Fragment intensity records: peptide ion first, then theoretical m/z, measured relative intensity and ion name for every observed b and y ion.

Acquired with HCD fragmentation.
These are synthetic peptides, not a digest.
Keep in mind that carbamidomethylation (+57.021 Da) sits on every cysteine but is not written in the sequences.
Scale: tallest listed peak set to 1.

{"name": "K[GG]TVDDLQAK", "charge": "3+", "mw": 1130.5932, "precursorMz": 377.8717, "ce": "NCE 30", "ions": [[147.11, 0.21, "y1"], [218.15, 0.28, "y2"], [344.19, 0.24, "b2"], [346.21, 0.22, "y3"], [443.26, 0.08, "b3"], [459.29, 0.33, "y4"], [574.32, 0.30, "y5"], [673.32, 0.11, "b5"], [689.35, 1.00, "y6"]]}

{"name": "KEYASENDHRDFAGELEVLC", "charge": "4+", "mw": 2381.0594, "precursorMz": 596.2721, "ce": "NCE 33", "ions": [[179.05, 1.00, "y1"], [292.13, 0.18, "y2"], [540.91, 0.01, "b14^3"], [583.92, 0.11, "b15^3"], [621.61, 0.05, "b16^3"], [664.63, 0.05, "b17^3"], [746.83, 0.02, "b12^2"], [782.34, 0.02, "b13^2"], [810.86, 0.02, "b14^2"], [875.38, 0.21, "b15^2"], [931.92, 0.09, "b16^2"], [937.39, 0.02, "b8"], [996.44, 0.20, "b17^2"], [1045.97, 0.03, "b18^2"]]}

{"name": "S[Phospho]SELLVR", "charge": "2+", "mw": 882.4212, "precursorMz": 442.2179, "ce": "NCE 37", "ions": [[175.12, 0.47, "y1"], [250.68, 0.01, "y4^2"], [255.04, 0.02, "b2"], [274.19, 0.23, "y2"], [384.08, 0.03, "b3"], [387.27, 0.48, "y3"], [500.36, 1.00, "y4"], [629.40, 0.18, "y5"], [716.43, 0.11, "y6"]]}

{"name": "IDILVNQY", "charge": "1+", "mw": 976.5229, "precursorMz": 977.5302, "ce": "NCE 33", "ions": [[229.12, 0.18, "b2"], [310.14, 0.09, "y2"], [342.20, 1.00, "b3"], [424.18, 0.09, "y3"], [455.29, 0.29, "b4"], [523.25, 0.01, "y4"], [554.35, 0.08, "b5"], [668.40, 0.03, "b6"], [796.46, 0.05, "b7"]]}

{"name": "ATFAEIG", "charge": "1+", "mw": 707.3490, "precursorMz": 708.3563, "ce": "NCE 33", "ions": [[173.09, 0.29, "b2"], [189.12, 0.36, "y2"], [318.17, 0.02, "y3"], [320.16, 0.98, "b3"], [389.20, 0.02, "y4"], [391.20, 1.00, "b4"], [520.24, 0.62, "b5"], [633.32, 0.02, "b6"]]}

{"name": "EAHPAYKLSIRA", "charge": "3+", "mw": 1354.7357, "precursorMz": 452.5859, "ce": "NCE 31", "ions": [[201.09, 0.02, "b2"], [246.16, 0.03, "y2"], [280.18, 0.07, "y5^2"], [338.15, 0.24, "b3"], [344.23, 0.04, "y6^2"], [359.24, 0.13, "y3"], [425.76, 0.06, "y7^2"], [435.20, 0.02, "b4"], [446.27, 1.00, "y4"], [461.28, 0.07, "y8^2"], [506.24, 0.09, "b5"], [509.81, 0.86, "y9^2"], [559.36, 0.80, "y5"], [578.34, 0.08, "y10^2"], [669.30, 0.10, "b6"], [687.45, 0.12, "y6"], [797.39, 0.05, "b7"], [850.51, 0.10, "y7"], [921.55, 0.07, "y8"], [1018.60, 0.05, "y9"]]}

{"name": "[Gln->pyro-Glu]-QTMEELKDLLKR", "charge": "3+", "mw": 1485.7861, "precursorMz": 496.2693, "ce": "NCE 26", "ions": [[175.12, 0.11, "y1"], [213.09, 0.10, "b2"], [265.19, 0.39, "y4^2"], [303.21, 0.15, "y2"], [322.71, 0.08, "y5^2"], [344.13, 0.11, "b3"], [386.76, 0.25, "y6^2"], [416.30, 0.17, "y3"], [443.30, 0.39, "y7^2"], [473.17, 0.11, "b4"], [507.82, 0.56, "y8^2"], [529.38, 0.09, "y4"], [572.34, 1.00, "y9^2"], [602.21, 0.04, "b5"], [637.86, 0.52, "y10^2"], [644.41, 0.12, "y5"], [772.50, 0.05, "y6"], [958.42, 0.29, "b8"]]}

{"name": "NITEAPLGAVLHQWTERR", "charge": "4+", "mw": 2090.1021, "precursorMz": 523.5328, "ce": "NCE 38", "ions": [[175.12, 0.20, "y1"], [228.13, 0.13, "b2"], [329.18, 0.03, "b3"], [331.22, 0.06, "y2"], [338.17, 0.03, "y7^3"], [451.58, 0.02, "y11^3"], [506.76, 0.14, "y7^2"], [521.62, 0.10, "y13^3"], [529.26, 0.03, "b5"], [563.30, 0.18, "y8^2"], [612.83, 0.10, "y9^2"], [648.35, 0.12, "y10^2"], [676.86, 1.00, "y11^2"], [733.40, 0.58, "y12^2"], [747.39, 0.03, "y5"], [765.91, 0.03, "b14^2"], [781.93, 0.89, "y13^2"], [817.45, 0.41, "y14^2"], [875.45, 0.03, "y6"], [881.97, 0.05, "y15^2"]]}

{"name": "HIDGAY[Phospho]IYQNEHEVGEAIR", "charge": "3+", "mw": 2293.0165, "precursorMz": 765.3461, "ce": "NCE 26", "ions": [[175.12, 0.07, "y1"], [251.15, 0.36, "b2"], [288.20, 0.01, "y2"], [359.24, 0.05, "y3"], [366.18, 0.12, "b3"], [423.20, 0.01, "b4"], [455.74, 0.10, "y8^2"], [494.24, 0.02, "b5"], [520.26, 0.04, "y9^2"], [545.30, 0.08, "y5"], [577.28, 0.08, "y10^2"], [641.31, 0.02, "y11^2"], [644.37, 0.07, "y6"], [722.84, 0.05, "y12^2"], [737.27, 0.02, "b6"], [761.31, 0.09, "b12^2"], [773.42, 0.11, "y7"], [779.39, 0.05, "y13^2"], [825.83, 0.11, "b13^2"], [850.35, 0.07, "b7"], [875.37, 0.05, "b14^2"], [900.90, 0.05, "y14^2"], [910.47, 0.07, "y8"], [936.42, 0.04, "y15^2"], [964.93, 0.37, "y16^2"], [968.40, 0.06, "b16^2"], [1003.92, 0.02, "b17^2"], [1013.41, 0.12, "b8"], [1022.44, 1.00, "y17^2"], [1039.52, 0.02, "y9"], [1060.46, 0.05, "b18^2"], [1078.99, 0.23, "y18^2"], [1141.47, 0.02, "b9"], [1153.56, 0.06, "y10"], [1255.51, 0.01, "b10"], [1281.62, 0.02, "y11"], [1384.56, 0.02, "b11"], [1444.68, 0.02, "y12"]]}

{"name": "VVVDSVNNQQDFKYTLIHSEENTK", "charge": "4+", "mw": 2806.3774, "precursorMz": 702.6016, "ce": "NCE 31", "ions": [[147.11, 0.16, "y1"], [199.14, 1.00, "b2"], [248.16, 0.05, "y2"], [298.21, 0.04, "b3"], [362.20, 0.07, "y3"], [422.69, 0.24, "y7^2"], [491.25, 0.09, "y4"], [535.78, 0.05, "y9^2"], [586.30, 0.03, "y10^2"], [620.29, 0.09, "y5"], [667.83, 0.08, "y11^2"], [699.01, 0.05, "y17^3"], [707.32, 0.37, "y6"], [731.88, 0.05, "y12^2"], [737.02, 0.20, "y18^3"], [770.04, 0.11, "y19^3"], [799.06, 0.17, "y20^3"], [805.41, 0.08, "y13^2"], [837.40, 0.19, "y21^3"], [844.38, 0.49, "y7"], [862.93, 0.14, "y14^2"], [870.42, 0.13, "y22^3"], [926.96, 0.15, "y15^2"], [957.46, 0.20, "y8"], [990.99, 0.10, "y16^2"], [1048.01, 0.15, "y17^2"], [1070.55, 0.06, "y9"], [1105.03, 0.33, "y18^2"], [1171.60, 0.10, "y10"], [1198.08, 0.06, "y20^2"], [1198.57, 0.13, "b11"], [1255.59, 0.04, "y21^2"]]}

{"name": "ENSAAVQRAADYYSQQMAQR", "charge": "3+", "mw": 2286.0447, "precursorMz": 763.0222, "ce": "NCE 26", "ions": [[374.21, 0.33, "y3"], [505.26, 0.33, "y4"], [506.24, 0.17, "y8^2"], [633.31, 0.50, "y5"], [761.37, 0.33, "y6"], [848.40, 1.00, "y7"], [858.40, 0.33, "y14^2"], [907.93, 0.67, "y15^2"], [943.45, 0.83, "y16^2"], [978.97, 0.33, "y17^2"], [1011.47, 0.50, "y8"], [1022.49, 0.67, "y18^2"]]}